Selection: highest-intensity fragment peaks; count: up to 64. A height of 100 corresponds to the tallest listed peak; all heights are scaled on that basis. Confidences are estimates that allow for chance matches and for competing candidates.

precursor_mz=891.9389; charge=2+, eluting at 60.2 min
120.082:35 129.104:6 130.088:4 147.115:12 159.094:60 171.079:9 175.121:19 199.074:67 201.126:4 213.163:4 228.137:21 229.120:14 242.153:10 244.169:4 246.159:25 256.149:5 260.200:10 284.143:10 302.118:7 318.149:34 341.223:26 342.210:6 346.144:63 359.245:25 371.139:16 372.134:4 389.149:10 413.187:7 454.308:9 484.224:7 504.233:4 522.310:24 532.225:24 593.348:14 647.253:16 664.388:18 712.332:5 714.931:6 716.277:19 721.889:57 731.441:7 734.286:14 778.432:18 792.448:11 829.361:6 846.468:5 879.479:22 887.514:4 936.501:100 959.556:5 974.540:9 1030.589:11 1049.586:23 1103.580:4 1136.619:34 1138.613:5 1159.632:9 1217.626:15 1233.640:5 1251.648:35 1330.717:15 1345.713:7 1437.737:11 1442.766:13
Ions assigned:
175.121 → y1
246.159 → y2
359.245 → y3
522.310 → y4
593.348 → y5
664.388 → y6
792.448 → y7
879.479 → y8
936.501 → y9
1049.586 → y10
1136.619 → y11
1251.648 → y12
1437.737 → y13
199.074 → b2
346.144 → b3
532.225 → b4
647.253 → b5
734.286 → b6
1233.640 → y12-18
716.277 → b6-18
829.361 → b7-18
171.079 → a2
318.149 → a3
504.233 → a4
201.126 → internal SL
302.118 → internal WD
371.139 → internal WDS-18
389.149 → internal WDS
120.082 → Imm-F
159.094 → Imm-W
Proposed peptides:
1) [Delta:H(2)C(2)]-DGFWDSLGSQAAYIAR	very likely, 90%
Calculated monoisotopic mass: 1781.8373 Da; Precursor error: +14.5 ppm; Cleavages seen: 14 of 15; Neutral mass: 1781.863 Da; Residues whose order the peaks leave open: D1-G2

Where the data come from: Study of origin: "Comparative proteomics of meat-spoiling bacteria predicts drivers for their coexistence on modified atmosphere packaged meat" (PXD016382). The sample: material: bacterial cells; medium: meat simulation medium; time: exponential growth phase. Proteins were digested with trypsin. Acquisition: HCD on Q Exactive HF-X.